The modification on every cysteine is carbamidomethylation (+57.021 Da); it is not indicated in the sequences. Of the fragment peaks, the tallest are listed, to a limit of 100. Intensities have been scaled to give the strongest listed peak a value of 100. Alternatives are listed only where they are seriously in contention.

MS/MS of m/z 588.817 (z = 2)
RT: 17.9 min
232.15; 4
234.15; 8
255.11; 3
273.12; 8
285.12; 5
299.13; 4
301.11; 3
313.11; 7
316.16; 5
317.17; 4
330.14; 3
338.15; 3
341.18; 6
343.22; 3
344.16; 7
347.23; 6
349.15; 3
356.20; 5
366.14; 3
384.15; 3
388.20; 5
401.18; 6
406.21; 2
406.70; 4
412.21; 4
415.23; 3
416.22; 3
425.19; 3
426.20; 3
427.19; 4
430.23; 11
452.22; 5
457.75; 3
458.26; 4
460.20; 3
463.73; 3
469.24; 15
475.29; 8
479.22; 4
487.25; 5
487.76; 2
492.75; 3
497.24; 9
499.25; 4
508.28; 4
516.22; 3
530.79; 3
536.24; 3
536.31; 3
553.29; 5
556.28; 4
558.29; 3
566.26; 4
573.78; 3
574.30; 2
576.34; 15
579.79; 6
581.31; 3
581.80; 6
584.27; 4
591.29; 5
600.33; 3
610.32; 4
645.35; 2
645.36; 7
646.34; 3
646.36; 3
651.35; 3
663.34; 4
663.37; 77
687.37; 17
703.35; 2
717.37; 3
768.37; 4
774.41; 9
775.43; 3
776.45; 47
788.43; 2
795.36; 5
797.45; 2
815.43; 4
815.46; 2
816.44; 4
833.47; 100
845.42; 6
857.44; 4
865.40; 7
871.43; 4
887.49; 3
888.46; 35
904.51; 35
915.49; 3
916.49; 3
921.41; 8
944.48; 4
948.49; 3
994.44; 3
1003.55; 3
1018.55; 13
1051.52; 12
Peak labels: 234.15 -> y2 +SK, 347.23 -> y3 +I, 475.29 -> y4 +Q, 576.34 -> y5 +T, 663.37 -> y6 +S, 776.45 -> y7 +L, 833.47 -> y8 +G, 904.51 -> y9 +A, 1018.55 -> y10 +N, 553.29 -> y11^2+ +S, 273.12 -> b3 +ASN, 344.16 -> b4 +A, 401.18 -> b5 +G, 458.26 -> y4-17, 645.36 -> y6-18, 646.34 -> y6-17, 815.46 -> y8-18, 887.49 -> y9-17, 255.11 -> b3-18, 384.15 -> b5-17, 497.24 -> b6-17, 584.27 -> b7-17, 316.16 -> a4, 330.14 -> internal SNAG, 356.20 -> internal NAGL, 430.23 -> internal LSTQ
Peptide call: ASNAGLSTQISK
ID confidence: 99%
Next best: none in contention
Modifications: none; Molecular formula: C48H85N15O19; Calculated mass: 1175.6146 Da; Matched intensity: 54%; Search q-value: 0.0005; Neutral mass: 1175.619 Da; Order not fixed by the main ion series: S11-K12

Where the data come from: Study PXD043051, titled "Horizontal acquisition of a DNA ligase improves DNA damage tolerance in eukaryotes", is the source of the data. Sample from Adineta vaga. The protease here was trypsin. Data were collected on timsTOF Pro.